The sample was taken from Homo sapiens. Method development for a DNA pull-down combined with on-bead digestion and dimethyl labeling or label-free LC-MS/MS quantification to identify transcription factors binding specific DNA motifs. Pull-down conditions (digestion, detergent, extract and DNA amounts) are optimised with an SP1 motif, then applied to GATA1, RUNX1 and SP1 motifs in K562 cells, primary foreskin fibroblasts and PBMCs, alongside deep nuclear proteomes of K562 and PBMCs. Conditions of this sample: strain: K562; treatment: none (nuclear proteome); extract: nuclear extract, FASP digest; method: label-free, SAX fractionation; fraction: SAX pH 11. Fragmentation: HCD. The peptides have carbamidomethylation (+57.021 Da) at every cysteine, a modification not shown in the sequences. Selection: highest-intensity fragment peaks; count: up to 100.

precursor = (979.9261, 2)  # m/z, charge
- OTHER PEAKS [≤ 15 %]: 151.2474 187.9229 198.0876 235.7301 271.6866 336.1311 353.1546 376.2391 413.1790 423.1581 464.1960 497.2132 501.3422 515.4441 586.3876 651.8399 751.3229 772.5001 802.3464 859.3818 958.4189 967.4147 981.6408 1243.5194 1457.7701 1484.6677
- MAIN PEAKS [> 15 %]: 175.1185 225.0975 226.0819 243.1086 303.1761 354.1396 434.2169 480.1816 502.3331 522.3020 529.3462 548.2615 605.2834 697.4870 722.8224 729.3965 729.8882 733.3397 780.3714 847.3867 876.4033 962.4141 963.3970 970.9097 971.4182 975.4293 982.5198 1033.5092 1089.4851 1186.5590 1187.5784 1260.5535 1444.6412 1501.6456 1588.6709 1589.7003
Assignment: QNQSGPSGNNQNQGNMQR
Reliability: 99%
Formula: C73H119N31O31S | Bonds covered: 14 of 17 | Source protein: TAR DNA-binding protein 43 (TARDBP, Q13148) | Species: Homo sapiens
Annotation: 605.2834 (y5) | 971.4182 (parent-NH3++) | 970.9097 (parent-H2O++) | 1444.6412 (y13) | 1501.6456 (y14) | 847.3867 (y7) | 1260.5535 (y11) | 175.1185 (y1) | 1089.4851 (y9) | 354.1396 (b3-NH3) | 303.1761 (y2) | 1588.6709 (y15) | 434.2169 (y3) | 733.3397 (y6) | 243.1086 (b2) | 975.4293 (y8) | 548.2615 (y4) | 225.0975 (b2-H2O) | 226.0819 (b2-NH3) | 722.8224 (y13++) | 497.2132 (b5-H2O) | 1243.5194 (y11-NH3) | 751.3229 (y14++) | 958.4189 (y8-NH3) | 353.1546 (b3-H2O)